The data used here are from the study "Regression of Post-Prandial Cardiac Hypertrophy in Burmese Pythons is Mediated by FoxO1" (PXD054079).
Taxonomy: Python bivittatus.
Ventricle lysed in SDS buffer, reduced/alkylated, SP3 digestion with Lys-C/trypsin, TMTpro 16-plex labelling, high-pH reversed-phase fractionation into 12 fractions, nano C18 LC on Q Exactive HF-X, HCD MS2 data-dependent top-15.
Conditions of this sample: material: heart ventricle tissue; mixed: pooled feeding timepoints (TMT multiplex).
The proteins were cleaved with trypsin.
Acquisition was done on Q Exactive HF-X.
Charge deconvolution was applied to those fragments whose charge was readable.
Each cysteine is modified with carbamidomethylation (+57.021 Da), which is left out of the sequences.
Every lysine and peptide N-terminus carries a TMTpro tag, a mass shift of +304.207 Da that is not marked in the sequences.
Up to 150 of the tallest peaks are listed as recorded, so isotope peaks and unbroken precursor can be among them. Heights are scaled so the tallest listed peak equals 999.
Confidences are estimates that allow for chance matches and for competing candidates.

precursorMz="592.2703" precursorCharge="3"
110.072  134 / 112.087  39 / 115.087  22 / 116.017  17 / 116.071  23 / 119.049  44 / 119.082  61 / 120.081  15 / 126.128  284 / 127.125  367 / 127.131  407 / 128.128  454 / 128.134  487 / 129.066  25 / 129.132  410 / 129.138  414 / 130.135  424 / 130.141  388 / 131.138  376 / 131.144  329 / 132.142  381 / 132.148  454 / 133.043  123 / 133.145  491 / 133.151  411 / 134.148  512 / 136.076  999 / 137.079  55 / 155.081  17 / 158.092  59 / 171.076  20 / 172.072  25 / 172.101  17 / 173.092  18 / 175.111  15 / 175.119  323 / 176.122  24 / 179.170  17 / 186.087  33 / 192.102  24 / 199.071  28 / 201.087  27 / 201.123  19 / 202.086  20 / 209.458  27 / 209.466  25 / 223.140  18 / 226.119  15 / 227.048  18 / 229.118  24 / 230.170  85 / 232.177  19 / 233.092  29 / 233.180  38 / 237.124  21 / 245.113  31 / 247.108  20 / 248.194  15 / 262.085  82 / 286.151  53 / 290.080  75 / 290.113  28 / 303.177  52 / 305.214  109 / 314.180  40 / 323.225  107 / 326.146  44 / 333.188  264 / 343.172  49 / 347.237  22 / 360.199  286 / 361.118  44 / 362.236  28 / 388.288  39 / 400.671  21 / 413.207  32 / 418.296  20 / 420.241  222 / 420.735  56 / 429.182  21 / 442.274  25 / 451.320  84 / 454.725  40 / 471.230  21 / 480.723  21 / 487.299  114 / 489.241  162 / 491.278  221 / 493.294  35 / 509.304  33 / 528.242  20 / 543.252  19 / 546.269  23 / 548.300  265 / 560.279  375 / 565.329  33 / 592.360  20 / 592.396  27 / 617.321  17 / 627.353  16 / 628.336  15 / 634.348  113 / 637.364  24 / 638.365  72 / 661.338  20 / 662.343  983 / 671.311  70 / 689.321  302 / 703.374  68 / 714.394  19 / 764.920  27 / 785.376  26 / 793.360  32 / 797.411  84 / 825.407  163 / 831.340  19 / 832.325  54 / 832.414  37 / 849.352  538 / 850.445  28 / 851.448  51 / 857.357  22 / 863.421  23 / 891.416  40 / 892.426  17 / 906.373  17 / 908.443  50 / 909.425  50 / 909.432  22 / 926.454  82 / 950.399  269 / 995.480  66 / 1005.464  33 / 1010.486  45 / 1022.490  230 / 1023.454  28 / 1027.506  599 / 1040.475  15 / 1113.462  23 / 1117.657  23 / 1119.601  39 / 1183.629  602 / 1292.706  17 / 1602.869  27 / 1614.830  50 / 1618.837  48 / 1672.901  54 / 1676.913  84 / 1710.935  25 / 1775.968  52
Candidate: DAGNYTCEAEGQR
How sure: 99%
Modified residues: only the fixed ones; Chemical formula: C65[13C]7H112N20[15N]2O28S; Precursor error: -1.2 ppm; Share of listed intensity explained: 74%; Cleavages seen: 12 of 12; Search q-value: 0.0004; Order not fixed by the main ion series: none
Ion assignments: R-NH3 immonium 112.087, reporter 126.128, reporter 127.125, reporter 127.131, reporter 128.128, reporter 128.134, internal AG 129.066, reporter 129.132, reporter 129.138, reporter 130.135, reporter 130.141, reporter 131.138, reporter 131.144, reporter 132.142, reporter 132.148, C(cam) immonium 133.043, reporter 133.145, reporter 133.151, reporter 134.148, Y immonium 136.076, Y immonium 13C 137.079, y1-NH3 158.092, internal GN 172.072, internal EA-CO 173.092, y1 175.119, y1 13C 176.122, internal GQ 186.087, internal EA 201.087, internal TC 262.085, y2-NH3 286.151, internal CE 290.080, y2 303.177, whole tag 305.214, y3-NH3 343.172, y3 360.199, internal CEA 361.118, b1 420.241, y4-H2O 471.230, y4 489.241, b2 491.278, y5-NH3 543.252, b3 548.300, y5 560.279, a4 634.348, b4 662.343, y6-H2O 671.311, y6 689.321, a5 797.411, b5 825.407, y7-H2O 831.340, y7-NH3 832.325, y7 849.352, b6-H2O 908.443, b6-NH3 909.425, b6 926.454, y8 950.399, y9 1113.462